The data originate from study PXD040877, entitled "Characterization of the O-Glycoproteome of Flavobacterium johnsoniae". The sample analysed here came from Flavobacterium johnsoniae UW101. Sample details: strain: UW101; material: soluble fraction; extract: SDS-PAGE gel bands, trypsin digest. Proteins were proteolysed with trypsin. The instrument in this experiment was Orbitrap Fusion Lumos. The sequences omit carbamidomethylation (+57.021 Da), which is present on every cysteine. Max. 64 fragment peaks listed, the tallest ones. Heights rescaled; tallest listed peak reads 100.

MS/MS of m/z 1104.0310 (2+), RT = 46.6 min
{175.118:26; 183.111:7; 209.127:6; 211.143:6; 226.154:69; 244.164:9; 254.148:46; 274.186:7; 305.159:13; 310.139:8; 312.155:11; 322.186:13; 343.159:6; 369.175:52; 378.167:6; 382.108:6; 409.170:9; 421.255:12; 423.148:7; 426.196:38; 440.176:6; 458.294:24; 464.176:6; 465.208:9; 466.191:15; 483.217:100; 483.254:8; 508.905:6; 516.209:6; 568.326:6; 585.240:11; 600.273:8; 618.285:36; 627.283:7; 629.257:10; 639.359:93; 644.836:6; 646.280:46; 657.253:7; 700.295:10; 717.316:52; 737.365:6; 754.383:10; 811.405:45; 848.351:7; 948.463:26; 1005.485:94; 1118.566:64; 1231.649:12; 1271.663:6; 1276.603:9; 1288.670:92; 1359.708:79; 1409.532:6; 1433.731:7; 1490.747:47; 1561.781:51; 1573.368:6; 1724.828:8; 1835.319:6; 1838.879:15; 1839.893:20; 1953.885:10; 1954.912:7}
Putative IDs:
  (+26)-NLDGGYAMAGLLGHGDAFVFR [high, 90%]
Mods: an acetaldehyde adduct on the N-terminus
Precursor mass error: -7.0 ppm
Share of listed intensity explained: 84%
Bond coverage: 19 of 20
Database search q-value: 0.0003
Measured neutral mass: 2206.047 Da
Order not fixed by the main ion series: N1-L2
Identified fragments:
* 175.118 = y1
* 322.186 = y2
* 421.255 = y3
* 568.326 = y4
* 639.359 = y5
* 754.383 = y6
* 811.405 = y7
* 948.463 = y8
* 1005.485 = y9
* 1118.566 = y10
* 1231.649 = y11
* 1288.670 = y12
* 644.836 = y12 2+
* 1359.708 = y13
* 1490.747 = y14
* 1561.781 = y15
* 1838.879 = y18
* 254.148 = b2
* 369.175 = b3
* 426.196 = b4
* 483.217 = b5
* 646.280 = b6
* 717.316 = b7
* 848.351 = b8
* 305.159 = y2-NH3
* 409.170 = b4-NH3
* 465.208 = b5-H2O
* 466.191 = b5-NH3
* 629.257 = b6-NH3
* 700.295 = b7-NH3
* 226.154 = a2
* 618.285 = a6
* 343.159 = internal-LDGG
* 1839.893 = y18 iso1